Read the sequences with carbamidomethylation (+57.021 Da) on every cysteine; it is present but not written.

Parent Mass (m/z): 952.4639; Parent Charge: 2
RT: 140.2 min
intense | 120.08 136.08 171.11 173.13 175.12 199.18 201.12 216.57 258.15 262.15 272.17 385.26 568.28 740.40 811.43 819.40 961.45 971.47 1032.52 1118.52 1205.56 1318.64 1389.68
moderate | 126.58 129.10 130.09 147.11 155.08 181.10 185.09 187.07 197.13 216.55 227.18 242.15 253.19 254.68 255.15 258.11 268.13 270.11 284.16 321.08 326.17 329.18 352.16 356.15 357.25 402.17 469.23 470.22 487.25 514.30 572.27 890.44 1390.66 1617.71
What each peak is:
| m/z | ion |
|---|---|
| 175.12 | y1 |
| 272.17 | y2 |
| 385.26 | y3 |
| 514.30 | y4 |
| 740.40 | y6 |
| 811.43 | y7 |
| 971.47 | y8 |
| 1118.52 | y9 |
| 1205.56 | y10 |
| 1318.64 | y11 |
| 1389.68 | y12 |
| 258.11 | b3 |
| 402.17 | b5 |
| 255.15 | y2-NH3 |
| 568.28 | b7-H2O |
| 171.11 | GL internal |
| 173.13 | IS-CO internal |
| 187.07 | GE internal |
| 201.12 | IS internal |
| 242.15 | GLA internal |
| 258.15 | SGL internal |
| 329.18 | SGLA internal |
| 356.15 | PEE internal |
| 469.23 | PEEI internal |
| 120.08 | imm F |
Peptide: AGESGLAISFCAPEEIPR
Confidence in the match: confident
Molecular formula: C82H130N22O28S
Mass error: -0.7 ppm
Bond coverage: 13 of 17
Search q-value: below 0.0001
From protein: ATP-dependent RNA helicase DbpA (dbpA, B4EU48)
Residues: 335-352
Organism: Proteus mirabilis
Measured neutral mass: 1902.913 Da

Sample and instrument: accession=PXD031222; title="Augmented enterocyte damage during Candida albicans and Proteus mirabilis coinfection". Organisms in this study: Candida albicans and Proteus mirabilis HI4320. Protease used: trypsin. The experiment used Q Exactive HF as its mass spectrometer.